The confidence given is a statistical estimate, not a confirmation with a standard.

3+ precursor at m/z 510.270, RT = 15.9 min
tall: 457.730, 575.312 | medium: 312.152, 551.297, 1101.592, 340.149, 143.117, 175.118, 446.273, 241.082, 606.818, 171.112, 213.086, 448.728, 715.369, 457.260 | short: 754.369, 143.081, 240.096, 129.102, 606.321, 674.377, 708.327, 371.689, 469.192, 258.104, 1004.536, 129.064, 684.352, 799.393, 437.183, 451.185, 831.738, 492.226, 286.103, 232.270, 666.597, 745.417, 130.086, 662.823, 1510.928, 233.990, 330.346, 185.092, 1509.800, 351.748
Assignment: VAEQPSATKEELAR
Conf.: 90%
Cleavages seen: 6 of 13
From protein: Death domain-containing protein (thoc-1, Q9N5E3)
Residues: 45-58
Species: Caenorhabditis elegans
Explained peaks: {"a2": 143.117, "b2": 171.112, "y1": 175.118, "y10^2+": 551.297, "y11-H2O^2+": 606.321, "y11-NH3^2+": 606.818, "y13^2+": 715.369, "y6": 745.417, "y9": 1004.536, "y10": 1101.592}

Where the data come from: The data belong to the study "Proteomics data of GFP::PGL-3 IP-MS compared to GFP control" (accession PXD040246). The sample derives from Caenorhabditis elegans. Sample details: material: embryos; treatment: heat stress (26 °C); extract: GFP-Trap immunoprecipitation. Digested with trypsin. Acquired on Orbitrap Exploris 480 with HCD.